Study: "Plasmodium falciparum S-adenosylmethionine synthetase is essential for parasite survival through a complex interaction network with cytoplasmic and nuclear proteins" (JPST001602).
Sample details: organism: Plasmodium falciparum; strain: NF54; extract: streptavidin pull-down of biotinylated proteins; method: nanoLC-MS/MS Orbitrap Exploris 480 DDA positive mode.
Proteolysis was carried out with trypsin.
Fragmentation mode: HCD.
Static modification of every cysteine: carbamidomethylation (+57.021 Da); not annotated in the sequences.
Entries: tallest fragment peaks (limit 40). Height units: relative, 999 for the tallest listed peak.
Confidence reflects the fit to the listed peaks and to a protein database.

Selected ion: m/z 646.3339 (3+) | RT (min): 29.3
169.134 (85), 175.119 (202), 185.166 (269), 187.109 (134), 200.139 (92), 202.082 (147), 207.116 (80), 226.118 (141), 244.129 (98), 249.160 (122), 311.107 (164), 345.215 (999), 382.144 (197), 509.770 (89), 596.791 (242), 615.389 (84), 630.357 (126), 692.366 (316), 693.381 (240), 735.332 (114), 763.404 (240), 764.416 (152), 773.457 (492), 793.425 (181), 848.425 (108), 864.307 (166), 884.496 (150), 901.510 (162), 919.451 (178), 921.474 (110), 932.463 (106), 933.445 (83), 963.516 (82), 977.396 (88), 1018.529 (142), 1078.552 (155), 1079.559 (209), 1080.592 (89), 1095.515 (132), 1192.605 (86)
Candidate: KGEEQYLAPQYLNIDR
Reliability: probable
Runners-up: nothing close
Modified residues: none; Calculated monoisotopic mass: 1935.9690 Da; Error: +5.6 ppm; Explained intensity: 18%; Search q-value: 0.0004; Residues the ladder does not order: K1-Y6, L12-D15
Explained peaks: 175.119 is y1, 509.770 is y8^2, 630.357 is y5, 735.332 is b6, 793.425 is y6, 848.425 is b7, 919.451 is b8, 921.474 is y7, 1018.529 is y8